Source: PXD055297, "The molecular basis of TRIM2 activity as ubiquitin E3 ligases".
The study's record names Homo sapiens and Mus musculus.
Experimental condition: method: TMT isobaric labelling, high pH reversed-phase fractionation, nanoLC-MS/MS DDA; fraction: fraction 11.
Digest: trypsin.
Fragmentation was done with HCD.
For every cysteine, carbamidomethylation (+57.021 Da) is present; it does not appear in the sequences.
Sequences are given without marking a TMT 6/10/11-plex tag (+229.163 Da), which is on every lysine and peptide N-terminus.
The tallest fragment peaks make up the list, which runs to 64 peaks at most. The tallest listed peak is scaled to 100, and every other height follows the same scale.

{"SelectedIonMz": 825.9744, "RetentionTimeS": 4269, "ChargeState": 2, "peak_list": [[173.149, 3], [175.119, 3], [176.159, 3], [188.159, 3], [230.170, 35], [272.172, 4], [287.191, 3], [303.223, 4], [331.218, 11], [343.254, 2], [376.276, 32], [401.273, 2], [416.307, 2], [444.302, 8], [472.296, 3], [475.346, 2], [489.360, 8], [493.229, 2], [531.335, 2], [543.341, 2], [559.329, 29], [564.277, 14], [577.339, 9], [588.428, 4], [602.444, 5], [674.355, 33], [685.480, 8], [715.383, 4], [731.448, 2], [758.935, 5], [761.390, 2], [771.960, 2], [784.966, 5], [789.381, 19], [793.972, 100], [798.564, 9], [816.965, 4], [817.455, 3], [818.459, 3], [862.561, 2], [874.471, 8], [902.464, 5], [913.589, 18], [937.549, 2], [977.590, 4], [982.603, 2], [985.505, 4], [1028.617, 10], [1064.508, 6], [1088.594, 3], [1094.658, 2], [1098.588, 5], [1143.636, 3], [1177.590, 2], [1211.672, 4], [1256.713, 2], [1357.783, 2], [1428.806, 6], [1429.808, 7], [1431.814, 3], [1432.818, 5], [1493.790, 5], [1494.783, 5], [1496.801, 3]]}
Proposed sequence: TLDN(deam)DIM(ox)LIK (secure)
Modifications: deamidation on N4 and oxidation on M7
Precursor error: +1.6 ppm
Explained intensity: 72%
Bonds covered: 9 of 9
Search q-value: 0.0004
Observed mass: 1649.934 Da
Annotated peaks:
whole tag 230.170
a_1 303.223
b_1 331.218
y_1 376.276
a_2 416.307
b_2 444.302
y_2 489.360
a_3 531.335
b_3 559.329
y_3 602.444
b_4 674.355
y_4-CH4SO 685.480
a_5 761.390
b_5 789.381
prec-CH4SO++ 793.972
y_5-CH4SO 798.564
prec-H2O++ 816.965
prec-NH3++ 817.455
y_5 862.561
a_6 874.471
b_6 902.464
y_6-CH4SO 913.589
y_6 977.590
b_7-CH4SO 985.505
y_7-CH4SO 1028.617
b_8-CH4SO 1098.588
b_9-CH4SO 1211.672